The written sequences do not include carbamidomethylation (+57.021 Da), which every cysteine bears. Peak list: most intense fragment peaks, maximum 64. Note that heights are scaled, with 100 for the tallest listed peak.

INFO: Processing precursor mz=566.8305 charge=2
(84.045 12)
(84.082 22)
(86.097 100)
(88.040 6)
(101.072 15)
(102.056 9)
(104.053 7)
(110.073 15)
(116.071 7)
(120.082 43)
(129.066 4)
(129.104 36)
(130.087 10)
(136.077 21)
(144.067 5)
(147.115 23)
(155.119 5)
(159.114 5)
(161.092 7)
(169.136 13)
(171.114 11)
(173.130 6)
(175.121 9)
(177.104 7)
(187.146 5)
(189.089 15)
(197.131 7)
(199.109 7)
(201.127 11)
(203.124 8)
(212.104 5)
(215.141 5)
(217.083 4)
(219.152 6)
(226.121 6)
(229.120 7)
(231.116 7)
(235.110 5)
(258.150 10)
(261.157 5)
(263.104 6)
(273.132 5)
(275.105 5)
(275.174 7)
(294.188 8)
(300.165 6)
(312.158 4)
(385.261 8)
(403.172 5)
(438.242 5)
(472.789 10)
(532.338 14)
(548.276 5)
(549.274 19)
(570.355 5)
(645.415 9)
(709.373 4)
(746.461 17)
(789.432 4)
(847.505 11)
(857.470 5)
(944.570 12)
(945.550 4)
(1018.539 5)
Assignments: 86.10 is imm(L/I) | 120.08 is imm(F) | 161.09 is a2 | 175.12 is y1 | 189.09 is b2 | 258.15 is a3 | 385.26 is y3 | 472.79 is y8++ | 645.42 is y5 | 746.46 is y6 | 847.51 is y7 | 944.57 is y8
Peptide call: STPTTIFPIR (almost certain, 99%)
Modifications: none
Elemental formula: C52H85N13O15
Monoisotopic mass: 1131.6288 Da
Mass error: +15.6 ppm
Matched intensity: 36%
Bonds covered: 6 of 9
Protein's organism: Homo sapiens
Observed mass: 1131.646 Da
Peptide ends: one end was not made by the enzyme
Order not shown by the fragments: S1-T2, I6-F7, P8-I9

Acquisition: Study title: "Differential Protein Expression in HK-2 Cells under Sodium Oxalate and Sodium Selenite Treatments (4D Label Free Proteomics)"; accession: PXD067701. Species: Homo sapiens. Enzyme: trypsin. Acquired on Q Exactive with HCD.